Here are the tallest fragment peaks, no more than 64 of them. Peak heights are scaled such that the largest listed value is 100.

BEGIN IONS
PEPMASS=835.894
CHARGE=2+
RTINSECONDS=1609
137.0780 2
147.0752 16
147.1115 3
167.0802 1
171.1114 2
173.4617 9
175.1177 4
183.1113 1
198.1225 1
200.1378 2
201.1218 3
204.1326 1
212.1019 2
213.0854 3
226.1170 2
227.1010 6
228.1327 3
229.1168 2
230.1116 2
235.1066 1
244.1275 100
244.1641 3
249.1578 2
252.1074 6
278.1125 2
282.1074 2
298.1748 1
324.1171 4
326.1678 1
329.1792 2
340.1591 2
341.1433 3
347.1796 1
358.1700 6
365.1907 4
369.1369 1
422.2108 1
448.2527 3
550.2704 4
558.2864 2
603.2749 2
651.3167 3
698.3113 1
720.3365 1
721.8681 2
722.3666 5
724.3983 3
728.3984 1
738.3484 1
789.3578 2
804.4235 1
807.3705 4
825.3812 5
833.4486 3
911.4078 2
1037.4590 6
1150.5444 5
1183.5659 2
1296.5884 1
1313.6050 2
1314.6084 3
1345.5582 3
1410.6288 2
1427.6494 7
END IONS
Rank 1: HNIGQTSSPDIYNPQ (99%)
Elemental formula: C71H107N21O26
Theoretical neutral mass: 1669.7696 Da
Intensity explained: 76%
Observed mass: 1669.773 Da
Termini: one end was not made by the enzyme
Residues whose order the peaks leave open: H1-N2, P9-D10
Marked peaks:
- y1, 147.0752
- internal IG, 171.1114
- internal NI-CO, 200.1378
- internal DI-CO, 201.1218
- internal NP, 212.1019
- internal PD, 213.0854
- y2-H2O, 226.1170
- y2-NH3, 227.1010
- internal NI, 228.1327
- internal DI, 229.1168
- internal QT, 230.1116
- y2, 244.1275
- b2, 252.1074
- internal YN, 278.1125
- internal PDI, 326.1678
- y3-H2O, 340.1591
- y3-NH3, 341.1433
- b3-H2O, 347.1796
- y3, 358.1700
- b3, 365.1907
- b4, 422.2108
- b5, 550.2704
- internal PDIYN, 603.2749
- b6, 651.3167
- b7-H2O, 720.3365
- b7, 738.3484
- b8-H2O, 807.3705
- b8, 825.3812
- b10, 1037.4590
- b11, 1150.5444
- b12-NH3, 1296.5884
- b12, 1313.6050
- b12 isotope, 1314.6084
- b13-NH3, 1410.6288
- b13, 1427.6494

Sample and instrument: Conditions of this sample: organism: mouse gut microbiome with Escherichia coli spike-in; material: feces peptides spiked with E. coli peptides; treatment: 13C-labeled E. coli peptide spike-in; dose: 50 atom% 13C. Digest: trypsin. Setup: Orbitrap Fusion, HCD.